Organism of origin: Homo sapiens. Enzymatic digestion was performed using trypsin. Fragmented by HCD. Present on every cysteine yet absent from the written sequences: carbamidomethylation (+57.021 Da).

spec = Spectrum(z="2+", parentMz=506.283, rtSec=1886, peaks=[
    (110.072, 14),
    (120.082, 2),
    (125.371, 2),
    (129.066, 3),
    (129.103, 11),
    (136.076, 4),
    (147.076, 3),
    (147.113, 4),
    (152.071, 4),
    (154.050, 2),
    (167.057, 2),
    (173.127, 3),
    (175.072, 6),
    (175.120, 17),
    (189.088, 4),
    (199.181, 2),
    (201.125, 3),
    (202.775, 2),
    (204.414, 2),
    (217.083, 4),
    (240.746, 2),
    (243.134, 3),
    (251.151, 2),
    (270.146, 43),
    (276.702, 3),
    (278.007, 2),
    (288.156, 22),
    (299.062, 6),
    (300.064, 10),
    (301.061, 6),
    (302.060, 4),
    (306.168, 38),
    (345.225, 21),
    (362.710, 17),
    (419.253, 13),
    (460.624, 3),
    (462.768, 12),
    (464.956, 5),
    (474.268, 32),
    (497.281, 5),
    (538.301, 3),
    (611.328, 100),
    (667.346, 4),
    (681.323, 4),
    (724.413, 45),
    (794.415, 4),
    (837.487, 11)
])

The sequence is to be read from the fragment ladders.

Precursor: m/z 506.283; charge: 2+; neutral mass: 1010.551 Da.

y ions read from the C-terminal end; the starting point is water plus a proton (19.018):
y1 175.120: +156.102 = R
y3 345.225: +170.105 = a gap that fits A + V, or G + L/I (order open)
y4 474.268: +129.043 = a gap consistent with E
y5 611.328: +137.060 = H
y6 724.413: +113.085 = L/I
How far from the last y ion to MH+? 287.15 = a gap that fits M + R, or T + W (order open)

For the b series, read from the N-terminus and start from a proton (1.007):
b2 175.072: +174.065 = a gap consistent with S + S
b3 288.156: +113.084 = L/I
b5 538.301: +250.145 = a gap that fits H + L/I (order open)
b6 667.346: +129.045 = a gap consistent with E
Going from the last b ion to the whole peptide (MH+ minus water): 326.20 = residues left unassigned

What the steps support is [174.065 Da]LLH[129.045 Da][170.105 Da]R; they leave the rest open. Leu and Ile weigh the same, so both are written L.

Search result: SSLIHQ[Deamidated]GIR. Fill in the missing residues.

Gap 174.065 -> SS (174.064)
Gap 129.045 -> Q[Deamidated] (129.043)
Gap 170.105 -> GI (170.106)
The peptide's calculated mass is 1010.551 Da.

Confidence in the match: high, 99%
Matched peaks: 110.072 imm(H), 147.076 a2, 173.127 internal-SL-CO, 175.072 b2, 175.120 y1, 201.125 internal-SL, 251.151 internal-IH, 270.146 b3-H2O, 288.156 b3, 306.168 y5 2+, 345.225 y3, 362.710 y6 2+, 419.253 y7 2+, 462.768 y8 2+, 474.268 y4, 497.281 precursor-H2O 2+, 538.301 b5, 611.328 y5, 667.346 b6, 724.413 y6